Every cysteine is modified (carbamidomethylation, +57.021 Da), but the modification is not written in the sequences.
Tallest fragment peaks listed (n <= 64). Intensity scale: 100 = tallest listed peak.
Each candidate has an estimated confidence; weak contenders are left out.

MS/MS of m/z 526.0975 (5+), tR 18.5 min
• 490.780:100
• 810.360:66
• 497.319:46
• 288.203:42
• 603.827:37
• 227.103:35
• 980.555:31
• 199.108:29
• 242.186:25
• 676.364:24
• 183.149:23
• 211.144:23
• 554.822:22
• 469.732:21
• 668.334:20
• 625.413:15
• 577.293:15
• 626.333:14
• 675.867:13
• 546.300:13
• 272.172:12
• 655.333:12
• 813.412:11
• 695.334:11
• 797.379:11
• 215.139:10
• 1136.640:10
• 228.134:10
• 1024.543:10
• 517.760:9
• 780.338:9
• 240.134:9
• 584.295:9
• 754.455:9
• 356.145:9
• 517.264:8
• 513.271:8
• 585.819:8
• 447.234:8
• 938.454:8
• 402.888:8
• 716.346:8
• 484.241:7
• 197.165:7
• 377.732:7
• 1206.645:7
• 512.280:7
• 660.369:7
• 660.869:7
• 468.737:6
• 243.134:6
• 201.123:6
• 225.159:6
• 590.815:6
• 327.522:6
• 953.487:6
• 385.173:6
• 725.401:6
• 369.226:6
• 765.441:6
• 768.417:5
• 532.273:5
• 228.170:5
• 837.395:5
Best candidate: (carb)-LKPATDKDGKPLLPEPEEKPKPR
How sure: probable
Alternative assignments: none close
Mods: carbamylation on the N-terminus
Formula: C117H196N32O36
Monoisotopic mass: 2625.4490 Da
Matched intensity: 35%
Organism: Homo sapiens
Precursor neutral mass: 2625.451 Da
Residues the ladder does not order: L1-A4, T5-K10, P11-L12, P14-E15, P16-E17, P20-K21, P22-R23
Labelled peaks: 490.780 y8^2, 497.319 y4, 603.827 y10^2, 980.555 y8, 625.413 y5, 546.300 y9-H2O^2, 272.172 y2, 754.455 y6, 356.145 internal-EPE, 402.888 y10^3, 484.241 internal-PEEK, 377.732 y6^2, 1206.645 y10, 660.369 y11^2, 660.869 y11^2 13C, 327.522 y8^3, 385.173 internal-PATD, 725.401 y19^3, 765.441 y13^2

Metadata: Material from Homo sapiens was analysed. Sample details: material: lung tissue; clinical group: adjacent non-tumor lung; method: label-free LC-MS/MS, Q Exactive, basic reversed-phase fractionation; fraction: bRPLC fraction 01. Protein digestion was performed with trypsin. These are HCD spectra.